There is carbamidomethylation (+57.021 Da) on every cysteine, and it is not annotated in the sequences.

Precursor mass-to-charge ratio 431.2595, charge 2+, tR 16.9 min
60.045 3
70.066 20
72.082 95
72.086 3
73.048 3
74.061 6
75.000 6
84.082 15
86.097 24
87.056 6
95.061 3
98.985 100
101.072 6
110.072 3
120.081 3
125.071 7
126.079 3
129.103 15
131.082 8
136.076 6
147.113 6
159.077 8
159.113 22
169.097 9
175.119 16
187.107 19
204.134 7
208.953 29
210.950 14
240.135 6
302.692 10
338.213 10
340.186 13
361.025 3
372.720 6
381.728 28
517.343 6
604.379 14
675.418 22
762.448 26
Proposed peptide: VSASTLKR 99%
Formula: C36H68N12O12
Precursor error: -4.1 ppm
Explained intensity: 58%
Bond coverage: 5 of 7
Source protein: Zinc finger protein 638 (ZNF638, Q14966)
Observed mass: 860.504 Da
Explained peaks: 60.045 -> imm. S, 72.082 -> imm. V, 74.061 -> imm. T, 84.082 -> imm. K-NH3, 86.097 -> imm. L/I, 131.082 -> internal-SA-CO, 159.077 -> internal-SA, 159.113 -> a2, 169.097 -> b2-H2O, 175.119 -> y1, 187.107 -> b2, 240.135 -> b3-H2O, 302.692 -> y5²⁺, 338.213 -> y6²⁺, 372.720 -> y7-H2O²⁺, 381.728 -> y7²⁺, 517.343 -> y4, 604.379 -> y5, 675.418 -> y6, 762.448 -> y7

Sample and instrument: Sample species: Homo sapiens. Sample details: strain: THP-1; material: nuclear lysate; treatment: anti-QKI5 immunoprecipitation. Proteins were digested with trypsin. Fragmentation by HCD; spectra measured on Q Exactive.